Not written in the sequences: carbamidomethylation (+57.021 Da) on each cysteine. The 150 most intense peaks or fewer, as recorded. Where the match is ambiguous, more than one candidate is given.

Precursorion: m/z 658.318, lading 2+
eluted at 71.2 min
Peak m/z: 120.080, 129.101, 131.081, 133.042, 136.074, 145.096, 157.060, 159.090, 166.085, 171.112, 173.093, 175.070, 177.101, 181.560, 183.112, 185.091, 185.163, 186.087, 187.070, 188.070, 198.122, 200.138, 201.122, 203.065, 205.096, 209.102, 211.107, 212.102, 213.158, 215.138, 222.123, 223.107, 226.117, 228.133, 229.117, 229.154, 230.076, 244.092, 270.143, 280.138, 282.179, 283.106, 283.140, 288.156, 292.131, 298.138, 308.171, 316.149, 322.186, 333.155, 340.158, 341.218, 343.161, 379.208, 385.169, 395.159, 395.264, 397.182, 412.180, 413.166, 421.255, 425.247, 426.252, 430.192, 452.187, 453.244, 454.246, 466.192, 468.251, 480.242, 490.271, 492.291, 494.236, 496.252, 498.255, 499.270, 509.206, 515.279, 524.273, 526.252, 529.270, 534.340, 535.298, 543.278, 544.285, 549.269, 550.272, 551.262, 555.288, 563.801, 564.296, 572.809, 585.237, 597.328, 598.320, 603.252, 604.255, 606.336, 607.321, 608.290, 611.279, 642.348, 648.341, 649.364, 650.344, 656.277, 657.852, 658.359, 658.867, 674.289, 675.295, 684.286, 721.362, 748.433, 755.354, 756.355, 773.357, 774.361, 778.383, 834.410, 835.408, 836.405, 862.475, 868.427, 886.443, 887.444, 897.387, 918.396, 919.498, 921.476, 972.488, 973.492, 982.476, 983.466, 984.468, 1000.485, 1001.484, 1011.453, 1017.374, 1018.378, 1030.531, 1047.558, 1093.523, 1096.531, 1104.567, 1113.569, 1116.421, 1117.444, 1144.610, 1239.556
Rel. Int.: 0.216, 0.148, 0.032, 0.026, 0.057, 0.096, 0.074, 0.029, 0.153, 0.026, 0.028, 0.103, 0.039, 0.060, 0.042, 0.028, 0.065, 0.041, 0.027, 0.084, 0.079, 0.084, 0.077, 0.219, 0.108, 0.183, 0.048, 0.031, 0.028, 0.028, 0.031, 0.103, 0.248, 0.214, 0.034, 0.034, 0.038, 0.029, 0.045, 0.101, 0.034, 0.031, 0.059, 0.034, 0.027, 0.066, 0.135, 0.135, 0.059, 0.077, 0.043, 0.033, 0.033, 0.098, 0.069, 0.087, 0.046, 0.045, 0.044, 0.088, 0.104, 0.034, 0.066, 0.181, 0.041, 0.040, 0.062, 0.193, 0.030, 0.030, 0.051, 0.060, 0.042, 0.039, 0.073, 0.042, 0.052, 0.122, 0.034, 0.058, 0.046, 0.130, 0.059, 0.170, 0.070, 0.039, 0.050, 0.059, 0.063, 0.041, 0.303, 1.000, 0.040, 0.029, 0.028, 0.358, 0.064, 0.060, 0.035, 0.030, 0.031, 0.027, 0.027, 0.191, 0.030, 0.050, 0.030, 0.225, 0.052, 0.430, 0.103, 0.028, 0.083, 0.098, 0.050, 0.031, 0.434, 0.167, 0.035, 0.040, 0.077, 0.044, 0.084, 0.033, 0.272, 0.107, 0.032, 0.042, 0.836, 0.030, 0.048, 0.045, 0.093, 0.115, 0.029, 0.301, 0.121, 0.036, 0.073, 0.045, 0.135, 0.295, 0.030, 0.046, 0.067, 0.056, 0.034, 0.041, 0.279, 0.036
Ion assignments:
166.09 → y1 +F
223.11 → y2 +G
395.16 → y4 +N(deam)G
466.19 → y5 +A
603.25 → y6 +H
674.29 → y7 +A
773.36 → y8 +V
886.44 → y9 +L
1000.49 → y10 +N
1113.57 → y11 +L
203.07 → b2 +SD
316.15 → b3 +L
430.19 → b4 +N
543.28 → b5 +L
642.35 → b6 +V
921.48 → b9 +AHA
1093.52 → b11 +N(deam)G
205.10 → y2-H2O
983.47 → y10-NH3
1096.53 → y11-NH3
298.14 → b3-H2O
412.18 → b4-H2O
413.17 → b4-NH3
526.25 → b5-NH3
175.07 → a2
288.16 → a3
515.28 → a5
230.08 → int(N(deam)GG)
244.09 → int(AN(deam)G)
280.14 → int(AHA)
308.17 → int(VAH)
341.22 → int(LNL)
343.16 → int(DLN)
379.21 → int(VAHA)
421.26 → int(LVAH)
120.08 → Imm-F
544.29 → b5 13C
604.26 → y6 13C
675.30 → y7 13C
774.36 → y8 13C
887.44 → y9 13C
984.47 → y10-NH3 13C
1001.48 → y10 13C
Peptide: SDLNLVAHAN(deam)GGF (near certain, 98%)
Mods: deamidation on N10 | Chemical formula: C57H86N16O20 | Theoretical neutral mass: 1314.6204 Da | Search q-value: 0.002 | Protein: Synapsin-1 (SYN1, P17600) | Precursor neutral mass: 1314.621 Da

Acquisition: Sample: Homo sapiens. Digestion: chymotrypsin. Spectra were recorded on Orbitrap Eclipse using HCD fragmentation.